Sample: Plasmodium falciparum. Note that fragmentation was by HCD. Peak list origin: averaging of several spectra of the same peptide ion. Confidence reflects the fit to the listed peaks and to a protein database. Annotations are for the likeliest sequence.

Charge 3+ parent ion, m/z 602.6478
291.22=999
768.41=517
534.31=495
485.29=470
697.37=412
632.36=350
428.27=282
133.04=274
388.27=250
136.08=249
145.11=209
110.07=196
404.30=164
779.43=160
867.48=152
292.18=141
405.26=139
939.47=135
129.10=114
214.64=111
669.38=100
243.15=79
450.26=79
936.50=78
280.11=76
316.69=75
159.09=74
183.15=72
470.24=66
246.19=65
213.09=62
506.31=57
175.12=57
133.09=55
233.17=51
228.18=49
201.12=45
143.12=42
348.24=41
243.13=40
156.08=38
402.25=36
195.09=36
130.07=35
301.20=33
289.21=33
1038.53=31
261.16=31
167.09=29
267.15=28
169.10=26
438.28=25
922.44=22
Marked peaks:
y1 291.22
y2 428.27
y2(2+) 214.64
y3 485.29
y3(2+) 243.15
y4 632.36
y4(2+) 316.69
y5 779.43
y6 939.47
y6(2+) 470.24
y7 1038.53
b1 292.18
b2 405.26
b3 534.31
b4 697.37
b5 768.41
b6 867.48
y6-NH3 922.44
a3 506.31
a4 669.38
int GH-CO 167.09
int GH 195.09
int IE 243.13
immonium H 110.07
immonium C(cam) 133.04
immonium Y 136.08
intact tag 145.11
Likeliest peptide: (itraq4)-FIEYAVC(cam)FFGHK(itraq4)
P(correct): 99%
Other candidates: nothing close
Monoisotopic mass: 1804.9214 Da; Cleavages seen: 11 of 11; Order not fixed by the main ion series: none